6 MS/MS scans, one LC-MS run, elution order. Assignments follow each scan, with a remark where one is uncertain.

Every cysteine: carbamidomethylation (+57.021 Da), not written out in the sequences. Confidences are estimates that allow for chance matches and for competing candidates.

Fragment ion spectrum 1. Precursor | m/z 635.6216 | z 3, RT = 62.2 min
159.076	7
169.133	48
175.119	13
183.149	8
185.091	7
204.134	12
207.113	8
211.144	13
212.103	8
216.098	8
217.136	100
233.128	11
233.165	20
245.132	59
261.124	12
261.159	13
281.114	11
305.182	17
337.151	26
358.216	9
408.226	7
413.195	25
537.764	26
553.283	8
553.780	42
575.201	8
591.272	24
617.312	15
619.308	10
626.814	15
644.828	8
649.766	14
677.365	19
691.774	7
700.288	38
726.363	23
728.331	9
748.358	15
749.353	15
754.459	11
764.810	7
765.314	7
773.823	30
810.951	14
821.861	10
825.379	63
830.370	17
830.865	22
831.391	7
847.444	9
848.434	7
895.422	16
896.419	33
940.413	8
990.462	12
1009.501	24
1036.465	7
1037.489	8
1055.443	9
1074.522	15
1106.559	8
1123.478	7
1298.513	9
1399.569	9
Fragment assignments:
a2: 217.14
y8: 825.38
b2: 245.13
y13++: 700.29
y14++: 773.82
y8++: 413.20
y6: 591.27
y15++ iso1: 830.87
int LF-CO: 233.17
y15++: 830.37
y3: 305.18
y12++: 649.77
int LF: 261.16
b3: 358.22
y10: 1055.44
y13: 1399.57
y12: 1298.51
y7: 728.33
y9: 940.41
int TN: 216.10
int SA: 159.08
y14-NH3++: 765.31
y14-H2O++: 764.81
y13-NH3++: 691.77
Putative peptide: IMLFTNEDDPHGNDSAK isolated at M+1
Conf.: secure
Cleavages seen: 10 of 16
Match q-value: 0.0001

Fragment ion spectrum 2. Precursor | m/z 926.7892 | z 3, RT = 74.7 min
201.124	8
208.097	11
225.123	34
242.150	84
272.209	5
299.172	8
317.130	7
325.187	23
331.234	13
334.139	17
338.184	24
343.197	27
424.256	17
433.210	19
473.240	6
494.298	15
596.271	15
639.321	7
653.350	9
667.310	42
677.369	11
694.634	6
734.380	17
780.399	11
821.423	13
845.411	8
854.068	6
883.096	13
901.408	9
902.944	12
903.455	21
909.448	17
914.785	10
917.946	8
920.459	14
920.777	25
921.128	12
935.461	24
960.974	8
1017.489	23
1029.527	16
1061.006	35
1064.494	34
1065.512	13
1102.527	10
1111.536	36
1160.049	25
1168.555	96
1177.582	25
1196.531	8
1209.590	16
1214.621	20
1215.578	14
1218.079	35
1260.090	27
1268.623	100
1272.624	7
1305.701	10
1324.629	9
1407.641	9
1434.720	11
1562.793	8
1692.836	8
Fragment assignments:
y22++: 1268.62
y20++: 1168.56
b2: 242.15
y19++: 1111.54
y18++: 1061.01
y21++: 1218.08
y9: 1064.49
b2-NH3: 225.12
y22-NH3++: 1260.09
b3: 343.20
y10: 1177.58
prec-NH3+++: 920.78
y20-NH3++: 1160.05
y2: 338.18
y8: 935.46
y17++: 1017.49
b3-H2O: 325.19
y6: 734.38
b4-H2O: 424.26
y21-NH3++: 1209.59
b11: 1215.58
prec-H2O+++: 920.46
y7: 821.42
y15++: 902.94
y5: 677.37
y12: 1434.72
y19-H2O++: 1102.53
y11: 1305.70
y11++: 653.35
y13: 1562.79
int TV: 201.12
Putative peptide: LQTVNTSNDLEQEKLENSGPLEYR isolated at M+1
Conf.: secure
Cleavages seen: 17 of 23
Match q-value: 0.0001

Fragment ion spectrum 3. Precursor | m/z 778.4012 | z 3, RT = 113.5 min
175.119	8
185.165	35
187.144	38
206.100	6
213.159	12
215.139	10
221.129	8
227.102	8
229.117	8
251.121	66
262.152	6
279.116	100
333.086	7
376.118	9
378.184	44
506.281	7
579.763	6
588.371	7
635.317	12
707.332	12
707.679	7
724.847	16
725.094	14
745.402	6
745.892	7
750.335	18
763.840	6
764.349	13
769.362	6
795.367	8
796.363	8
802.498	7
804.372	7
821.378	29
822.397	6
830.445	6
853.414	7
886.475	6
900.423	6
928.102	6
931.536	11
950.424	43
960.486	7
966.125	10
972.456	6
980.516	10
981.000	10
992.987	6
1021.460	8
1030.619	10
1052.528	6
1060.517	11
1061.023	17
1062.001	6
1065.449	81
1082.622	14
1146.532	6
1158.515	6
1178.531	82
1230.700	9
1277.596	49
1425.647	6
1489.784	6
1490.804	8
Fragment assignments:
a2: 185.17
y20++ iso1: 1061.02
b2: 213.16
y8: 931.54
y20++: 1060.52
y19++: 980.52
y9: 1030.62
y11: 1230.70
y5: 588.37
y7: 802.50
y16++: 830.45
y14++: 745.40
b9: 900.42
y14: 1489.78
Putative peptide: LVCGDQGLGAMAEVETIVDKVK isolated at M+1
Conf.: probable
Cleavages seen: 10 of 21
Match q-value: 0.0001

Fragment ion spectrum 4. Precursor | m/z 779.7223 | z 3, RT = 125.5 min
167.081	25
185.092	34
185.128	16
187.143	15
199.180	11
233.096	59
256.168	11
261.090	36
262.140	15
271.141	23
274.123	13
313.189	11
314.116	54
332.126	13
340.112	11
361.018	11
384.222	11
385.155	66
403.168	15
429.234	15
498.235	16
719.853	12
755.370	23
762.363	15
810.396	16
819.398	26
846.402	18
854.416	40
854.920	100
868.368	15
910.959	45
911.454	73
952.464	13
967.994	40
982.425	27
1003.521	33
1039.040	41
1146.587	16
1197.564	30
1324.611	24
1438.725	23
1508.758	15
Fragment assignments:
y15++: 854.92
y16++: 911.45
b4-H2O: 385.16
a2: 233.10
b3-H2O: 314.12
y19++: 1039.04
y17++: 967.99
b2: 261.09
y18++: 1003.52
y8: 982.43
y14++: 819.40
y11: 1324.61
y15-NH3++: 846.40
y14-H2O++: 810.40
int AL: 185.13
b5-H2O: 498.24
b4: 403.17
y2: 262.14
y7: 868.37
y13: 1508.76
b3: 332.13
int MAA: 274.12
int AAL: 256.17
int ALQ: 313.19
Putative peptide: EMAALIAQ(+0.98)ALQTINYGRDDDK
Conf.: outside chance
Alternative assignments: EMAALIAQALQ(+0.98)TINYGRDDDK (outside chance)
The peaks do not settle the modification site.

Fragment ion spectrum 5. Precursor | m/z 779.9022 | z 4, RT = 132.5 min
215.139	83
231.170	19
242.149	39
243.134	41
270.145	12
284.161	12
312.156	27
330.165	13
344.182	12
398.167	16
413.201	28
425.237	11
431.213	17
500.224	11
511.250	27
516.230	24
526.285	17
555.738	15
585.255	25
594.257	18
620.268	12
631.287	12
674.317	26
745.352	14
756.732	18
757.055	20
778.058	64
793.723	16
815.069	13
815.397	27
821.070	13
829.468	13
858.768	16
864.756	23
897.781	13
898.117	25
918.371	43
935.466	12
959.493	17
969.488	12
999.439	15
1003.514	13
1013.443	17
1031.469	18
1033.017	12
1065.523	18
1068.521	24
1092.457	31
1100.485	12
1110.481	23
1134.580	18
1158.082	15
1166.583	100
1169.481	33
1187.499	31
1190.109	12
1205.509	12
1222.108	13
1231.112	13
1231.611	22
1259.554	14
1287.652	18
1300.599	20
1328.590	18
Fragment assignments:
y4: 516.23
y20-NH3++: 1134.58
Putative peptide: LLEEYALYPDTVTPLQASILQ(+0.98)LQHGM(+15.99)R
Conf.: outside chance
Alternative assignments: LLEEYALYPDTVTPLQASILQLQ(+0.98)HGM(+15.99)R (outside chance); LLEEYALYPDTVTPLQ(+0.98)ASILQLQHGM(+15.99)R (outside chance); LLEEYALYPDTVTPLQASILQLQHGM(+15.99)R isolated at M+1 (outside chance)
A deamidated peptide is hard to tell from a heavier isotope of the unmodified one.

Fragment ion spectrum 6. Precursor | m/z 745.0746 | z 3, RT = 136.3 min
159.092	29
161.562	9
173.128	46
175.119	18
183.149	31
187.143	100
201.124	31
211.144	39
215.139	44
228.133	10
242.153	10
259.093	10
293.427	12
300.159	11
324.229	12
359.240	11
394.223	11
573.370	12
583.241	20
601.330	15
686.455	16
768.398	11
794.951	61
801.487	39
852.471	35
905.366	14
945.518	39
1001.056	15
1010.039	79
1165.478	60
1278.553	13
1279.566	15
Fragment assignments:
a2: 187.14
y19++: 1010.04
y15++: 794.95
b2: 215.14
y18++: 945.52
int PL: 211.14
y16++: 852.47
int PL-CO: 183.15
y1: 175.12
y6: 686.46
y5: 573.37
y3: 359.24
int LN: 228.13
Putative peptide: TLESVDPLGGLNTIDILTAIR with a sodium ion in place of a proton (+21.982 Da); the site is not settled
Conf.: uncertain

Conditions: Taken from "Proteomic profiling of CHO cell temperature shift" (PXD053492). The sample was sourced from Cricetulus griseus. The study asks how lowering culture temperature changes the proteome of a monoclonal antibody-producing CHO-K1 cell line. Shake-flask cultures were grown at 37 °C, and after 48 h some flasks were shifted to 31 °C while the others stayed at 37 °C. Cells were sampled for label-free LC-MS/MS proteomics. Sample details: strain: CHO-K1 (monoclonal antibody producing); material: cells; medium: SFM-II; treatment: 37 °C (no shift). Proteins were subjected to digestion with trypsin. Spectra were acquired by HCD fragmentation; the instrument was Orbitrap Eclipse.